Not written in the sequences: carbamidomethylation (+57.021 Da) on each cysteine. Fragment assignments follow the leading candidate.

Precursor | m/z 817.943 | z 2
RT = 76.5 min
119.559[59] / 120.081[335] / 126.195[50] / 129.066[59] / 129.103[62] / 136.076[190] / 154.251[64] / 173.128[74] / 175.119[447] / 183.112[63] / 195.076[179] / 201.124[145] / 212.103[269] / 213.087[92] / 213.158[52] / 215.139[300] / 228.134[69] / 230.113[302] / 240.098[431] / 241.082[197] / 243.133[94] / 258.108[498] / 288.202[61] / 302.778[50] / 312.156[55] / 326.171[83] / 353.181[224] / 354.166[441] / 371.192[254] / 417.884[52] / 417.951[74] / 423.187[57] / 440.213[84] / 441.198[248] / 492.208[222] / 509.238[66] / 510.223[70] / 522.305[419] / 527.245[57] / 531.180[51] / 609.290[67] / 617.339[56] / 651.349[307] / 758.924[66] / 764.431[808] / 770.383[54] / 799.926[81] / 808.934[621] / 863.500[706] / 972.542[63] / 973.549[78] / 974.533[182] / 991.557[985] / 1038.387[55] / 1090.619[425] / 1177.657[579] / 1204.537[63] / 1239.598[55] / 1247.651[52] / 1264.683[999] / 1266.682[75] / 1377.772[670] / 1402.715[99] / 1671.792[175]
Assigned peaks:
y1: 175.12
y2: 288.20
y4: 522.31
y5: 651.35
y6: 764.43
y7: 863.50
y8: 991.56
y9: 1090.62
y10: 1177.66
y11: 1264.68
y12: 1377.77
b2: 258.11
b3: 371.19
y8-H2O: 973.55
y8-NH3: 974.53
y11-NH3: 1247.65
b2-H2O: 240.10
b2-NH3: 241.08
b3-H2O: 353.18
b3-NH3: 354.17
b4-H2O: 440.21
b4-NH3: 441.20
b5-H2O: 527.25
a2: 230.11
precursor-H2O^2: 808.93
LS-CO internal: 173.13
LS-H2O internal: 183.11
LS internal: 201.12
VL internal: 213.16
EL-CO internal: 215.14
VQ internal: 228.13
EL internal: 243.13
immonium F: 120.08
Top candidate: QELSSVQVLESFIR - 99%
Mods: none
Chemical formula: C72H119N19O24
Monoisotopic mass: 1633.8675 Da
Explained intensity: 81%
Backbone bonds with an ion: 11 of 13
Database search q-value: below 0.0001
From protein: LD05247p (Dmel\CG8839, Q7K2E1)
Residues: 60-73
Organism: Drosophila melanogaster
Measured neutral mass: 1633.871 Da
Residues the ladder does not order: Q1-E2, S11-F12

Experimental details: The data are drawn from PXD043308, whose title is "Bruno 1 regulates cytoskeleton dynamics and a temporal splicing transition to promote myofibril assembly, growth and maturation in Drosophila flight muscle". The sample was sourced from Drosophila melanogaster. The proteins were cleaved with trypsin. The measurements used Q Exactive HF as the mass spectrometer and HCD for fragmentation.